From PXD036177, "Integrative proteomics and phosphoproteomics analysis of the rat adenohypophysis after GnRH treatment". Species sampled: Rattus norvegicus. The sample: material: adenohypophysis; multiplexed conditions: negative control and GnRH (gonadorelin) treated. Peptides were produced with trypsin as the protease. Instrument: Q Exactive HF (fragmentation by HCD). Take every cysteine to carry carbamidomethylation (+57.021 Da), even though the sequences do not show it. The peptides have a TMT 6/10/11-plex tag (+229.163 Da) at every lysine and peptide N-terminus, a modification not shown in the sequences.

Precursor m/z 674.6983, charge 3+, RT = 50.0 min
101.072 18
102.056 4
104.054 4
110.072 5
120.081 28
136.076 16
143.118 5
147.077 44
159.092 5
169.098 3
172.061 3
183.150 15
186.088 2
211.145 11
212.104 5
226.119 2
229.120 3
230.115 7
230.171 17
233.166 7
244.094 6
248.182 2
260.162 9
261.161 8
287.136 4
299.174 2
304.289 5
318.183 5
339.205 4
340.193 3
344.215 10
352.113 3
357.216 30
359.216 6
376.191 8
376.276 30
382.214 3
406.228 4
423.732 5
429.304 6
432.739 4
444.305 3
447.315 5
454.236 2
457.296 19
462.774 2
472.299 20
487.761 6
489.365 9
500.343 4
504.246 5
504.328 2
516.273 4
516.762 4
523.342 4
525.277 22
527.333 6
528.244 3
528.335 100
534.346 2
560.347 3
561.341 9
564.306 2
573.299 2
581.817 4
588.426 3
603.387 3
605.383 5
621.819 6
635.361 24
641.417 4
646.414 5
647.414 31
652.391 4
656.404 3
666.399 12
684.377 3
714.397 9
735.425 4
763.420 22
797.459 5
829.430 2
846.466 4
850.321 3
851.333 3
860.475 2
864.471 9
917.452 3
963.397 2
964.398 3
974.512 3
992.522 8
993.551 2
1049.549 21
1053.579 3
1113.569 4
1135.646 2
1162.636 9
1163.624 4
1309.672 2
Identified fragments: 147.077: y1 +Q, 260.162: y2 +L, 357.216: y3 +P, 359.216: b1 +E, 472.299: b2 +I, 635.361: b3 +Y, 763.420: b4 +Q, 864.471: b5 +T, 992.522: b6 +Q, 1049.549: b7 +G, 1162.636: b8 +I, 339.205: y3-H2O, 340.193: y3-NH3, 846.466: b5-H2O, 974.512: b6-H2O, 444.305: a2, 735.425: a4, 287.136: internal TQG, 299.174: internal QGI, 318.183: internal GIF, 376.191: internal FLD, 504.246: internal FLDQ, 101.072: immonium Q, 102.056: immonium E, 120.081: immonium F, 136.076: immonium Y, 230.171: whole tag
What it could be: {"EIYQTQGIFLDQPLQ": "99%"}
Molecular formula: C90[13C]4H145N20[15N]O28
Monoisotopic mass: 2021.0672 Da
Precursor mass error: +2.9 ppm
Backbone bonds with an ion: 11 of 14
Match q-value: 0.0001